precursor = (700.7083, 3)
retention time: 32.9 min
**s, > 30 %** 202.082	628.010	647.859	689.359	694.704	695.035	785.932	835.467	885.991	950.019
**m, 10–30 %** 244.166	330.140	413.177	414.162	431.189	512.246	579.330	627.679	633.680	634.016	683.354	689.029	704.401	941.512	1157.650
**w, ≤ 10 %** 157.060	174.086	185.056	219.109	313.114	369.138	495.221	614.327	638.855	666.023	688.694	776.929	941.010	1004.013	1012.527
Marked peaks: y2 +PK at 244.17 | y11 at 1157.65 | y11++ at 579.33 | y12++ +H at 647.86 | y13++ +I at 704.40 | y14++ +Y at 785.93 | y15++ +V at 835.47 | y16++ +T at 885.99 | y17++ +Q at 950.02 | y17+++ at 633.68 | b2 +SN at 202.08 | b3 +Q at 330.14 | b4 +T at 431.19 | y12-H2O++ at 638.86 | y14-H2O++ at 776.93 | y17-H2O++ at 941.01 | y17-NH3++ at 941.51 | b2-NH3 at 185.06 | b3-NH3 at 313.11 | b4-H2O at 413.18 | b4-NH3 at 414.16 | b5-H2O at 512.25 | a2 at 174.09 | prec-H2O+++ at 694.70 | prec-NH3+++ at 695.04 | y17+++ isotope at 634.02
Leading candidate: SNQTVYIHPSSSVAEKKPK
Reliability: good
Formula: C92H150N26O30
Calculated mass: 2099.1011 Da
Backbone bonds with an ion: 8 of 18
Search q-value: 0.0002
Protein: Pre-mRNA-splicing factor ATP-dependent RNA helicase-like protein cdc28 (cdc28, Q10752)
Position in protein: 986-1004
Species: Schizosaccharomyces pombe
Measured neutral mass: 2099.103 Da
Order not fixed by the main ion series: S1-N2, P9-K17, P18-K19

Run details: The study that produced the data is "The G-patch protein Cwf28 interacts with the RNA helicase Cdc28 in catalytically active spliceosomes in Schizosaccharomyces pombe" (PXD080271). The sample was sourced from Schizosaccharomyces pombe. The sample: strain: h- cwf28-TAP::KanMX4; genotype: Cwf28 C-terminally TAP-tagged; material: tandem affinity purification eluate from cells; treatment: bait: Cwf28-TAP; medium: YE + 5S, 32 °C; extract: tandem affinity purification, tryptic digest. Digestion: trypsin. Which instrument and fragmentation? LTQ Orbitrap Elite and HCD.